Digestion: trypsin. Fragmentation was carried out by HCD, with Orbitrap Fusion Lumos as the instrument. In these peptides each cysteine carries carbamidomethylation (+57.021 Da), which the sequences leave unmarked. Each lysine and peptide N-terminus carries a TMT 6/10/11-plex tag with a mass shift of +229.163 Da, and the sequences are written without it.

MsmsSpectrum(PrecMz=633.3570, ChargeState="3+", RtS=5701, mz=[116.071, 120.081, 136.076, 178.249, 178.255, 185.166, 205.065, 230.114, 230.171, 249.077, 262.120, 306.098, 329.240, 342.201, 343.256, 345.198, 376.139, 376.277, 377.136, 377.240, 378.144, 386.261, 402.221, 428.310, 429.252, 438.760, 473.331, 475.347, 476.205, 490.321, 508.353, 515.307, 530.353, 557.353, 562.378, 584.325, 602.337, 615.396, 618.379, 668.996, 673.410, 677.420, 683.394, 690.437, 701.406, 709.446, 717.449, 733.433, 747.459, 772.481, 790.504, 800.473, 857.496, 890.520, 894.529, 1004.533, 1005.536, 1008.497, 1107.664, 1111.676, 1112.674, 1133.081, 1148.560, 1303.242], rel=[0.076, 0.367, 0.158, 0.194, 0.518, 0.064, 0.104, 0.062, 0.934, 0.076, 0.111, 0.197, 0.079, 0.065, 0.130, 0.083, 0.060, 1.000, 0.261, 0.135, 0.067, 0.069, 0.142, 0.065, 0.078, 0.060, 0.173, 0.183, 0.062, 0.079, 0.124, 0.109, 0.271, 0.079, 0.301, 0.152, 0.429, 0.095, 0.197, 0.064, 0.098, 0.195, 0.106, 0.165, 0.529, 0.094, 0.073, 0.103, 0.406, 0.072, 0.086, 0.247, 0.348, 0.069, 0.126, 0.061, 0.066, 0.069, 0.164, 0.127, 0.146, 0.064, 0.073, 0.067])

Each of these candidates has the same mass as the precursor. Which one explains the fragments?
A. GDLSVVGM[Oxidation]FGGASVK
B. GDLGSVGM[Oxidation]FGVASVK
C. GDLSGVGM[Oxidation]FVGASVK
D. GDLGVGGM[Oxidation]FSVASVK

Answer: A

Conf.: near certain, 99%
Peaks accounted for:
376.277,y1
230.171,cleaved tag
701.406,b5
602.337,b4
747.459,y6
120.081,F immonium
857.496,b7
562.378,y3
800.473,b6
475.347,y2
690.437,y5
584.325,b4-H2O
402.221,b2
894.529,y7
262.120,int FGG
515.307,b3
683.394,b5-H2O
205.065,int GM[Oxidation]
673.410,y5-NH3
772.481,a6
1005.536,b8 isotope
1004.533,b8
438.760,y7-H2O^2+